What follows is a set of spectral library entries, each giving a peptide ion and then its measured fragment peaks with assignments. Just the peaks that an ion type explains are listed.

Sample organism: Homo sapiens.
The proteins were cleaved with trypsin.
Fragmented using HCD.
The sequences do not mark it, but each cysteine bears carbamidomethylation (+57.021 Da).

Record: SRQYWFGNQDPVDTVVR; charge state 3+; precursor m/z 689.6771
120.082 10 imm F
136.076 12 imm Y
159.092 22 imm W
169.134 14 int. PV-CO
175.120 16 y1
197.130 5 int. PV
227.115 7 b2-NH3
244.093 6 int. QD
244.143 6 b2
257.162 5 y2-NH3
274.189 4 y2
312.157 9 int. DPV
319.141 3 int. FGN
350.150 8 int. YW
372.201 6 b3
373.257 5 y3
393.231 4 y7 2+
474.306 41 y4
507.272 10 a4
518.242 3 b4-NH3
535.265 15 b4
571.322 5 y5-H2O
572.311 3 y5-NH3
589.334 31 y5
693.351 14 a5
721.344 30 b5
767.447 4 y7-H2O
785.456 100 y7
840.417 13 a6
868.415 19 b6
900.479 12 y8
925.434 12 b7
1011.511 4 y9-NH3
1039.474 7 b8
1282.562 6 b10
Chance of being right: 99%

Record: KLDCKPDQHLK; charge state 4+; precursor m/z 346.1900
110.072 14 imm H
129.103 100 y1-H2O
130.087 25 y1-NH3
147.114 17 y1
224.176 3 b2-H2O
225.161 8 b2-NH3
242.190 2 b2
260.198 12 y2
340.186 17 b3-NH3
341.149 5 int. PDQ
357.216 12 b3
379.212 3 int. QHL
397.259 4 y3
478.209 9 int. PDQH
507.307 3 y4-H2O
508.288 4 y4-NH3
525.312 4 y4
640.350 10 y5
737.401 12 y6
Chance of being right: 99%

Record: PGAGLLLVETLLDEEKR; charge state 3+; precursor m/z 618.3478
102.055 15 imm E
127.087 9 a2
155.081 26 b2
175.119 24 y1
226.118 18 b3
229.118 11 int. VE
284.197 13 int. GLL
303.214 21 y2
368.229 21 a5
395.208 16 y6 2+
396.224 26 b5
451.752 23 y7 2+
481.312 15 a6
502.274 25 y8 2+
509.308 57 b6
557.789 11 y9-H2O 2+
561.298 26 y4
566.794 9 y9 2+
594.396 12 a7
616.331 15 y10 2+
622.391 85 b7
672.873 21 y11 2+
676.326 87 y5
721.459 25 b8
729.412 20 y12 2+
789.410 100 y6
814.469 9 y14 2+
850.503 24 b9
878.494 49 y16 2+
902.496 44 y7
933.541 20 b10-H2O
1003.544 46 y8
1132.584 82 y9
1231.657 26 y10
1344.732 10 y11
Chance of being right: 99%

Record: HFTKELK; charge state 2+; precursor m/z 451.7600
110.072 100 imm H
120.082 25 imm F
129.103 70 y1-H2O
130.087 20 y1-NH3
147.113 23 y1
230.151 7 int. TK
242.188 7 y2-H2O
257.141 34 a2
260.198 32 y2
285.136 65 b2
341.183 15 int. TKE-H2O
359.196 4 int. TKE
371.234 6 y3-H2O
377.222 3 int. FTK
386.186 6 b3
389.243 11 y3
442.755 6 precursor-H2O 2+
472.280 11 int. TKEL
506.265 14 int. FTKE
618.385 20 y5
625.316 19 b5-H2O
728.412 5 a6
747.444 6 y6-H2O
756.410 5 b6
765.456 27 y6
Chance of being right: 99%

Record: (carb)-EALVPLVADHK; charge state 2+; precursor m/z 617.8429
86.097 32 imm L/I
102.056 11 imm E
110.072 6 imm H
129.103 21 y1-H2O
130.087 2 y1-NH3
145.061 4 a1
147.113 10 y1
157.134 7 int. AL-CO
169.134 2 int. VP-CO
173.056 34 b1
183.150 3 int. PL-CO
185.129 2 int. AL
185.165 2 int. LV-CO
197.127 2 int. VP
211.144 7 int. PL
213.160 2 int. LV
216.098 2 a2
244.093 100 b2
253.094 3 int. DH
266.161 8 y2-H2O
284.173 17 y2
310.213 2 int. LVP
329.181 13 a3
357.178 36 b3
381.185 2 y3-H2O
399.199 2 y3
452.224 2 y4-H2O
470.235 8 y4
496.280 12 int. PLVAD
569.301 3 y5
633.336 8 int. PLVADH
761.430 8 y7-H2O
779.442 33 y7
878.501 6 y8
Chance of being right: 99%

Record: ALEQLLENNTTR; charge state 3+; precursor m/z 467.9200
157.134 100 a2
158.093 11 y1-NH3
175.120 49 y1
185.129 48 b2
199.182 21 int. LL-CO
215.140 20 int. LE-CO
227.177 11 int. LL
240.099 71 int. EQ-H2O
242.151 9 int. QL
243.135 36 int. LE
258.110 43 int. EQ
259.141 9 y2-NH3
276.168 43 y2
314.172 18 b3
353.184 54 int. LEQ-H2O
359.205 9 y3-H2O
371.195 22 int. LEQ
377.216 59 y3
424.220 10 y7 2+
442.232 27 b4
473.249 11 y4-H2O
474.234 24 y4-NH3
491.260 52 y4
537.305 11 b5-H2O
538.295 10 b5-NH3
555.316 33 b5
587.292 15 y5-H2O
588.278 44 y5-NH3
605.303 86 y5
716.335 37 y6-H2O
717.323 71 y6-NH3
734.346 72 y6
830.407 16 y7-NH3
847.432 17 y7
943.492 8 y8-NH3
960.511 9 y8
Chance of being right: 99%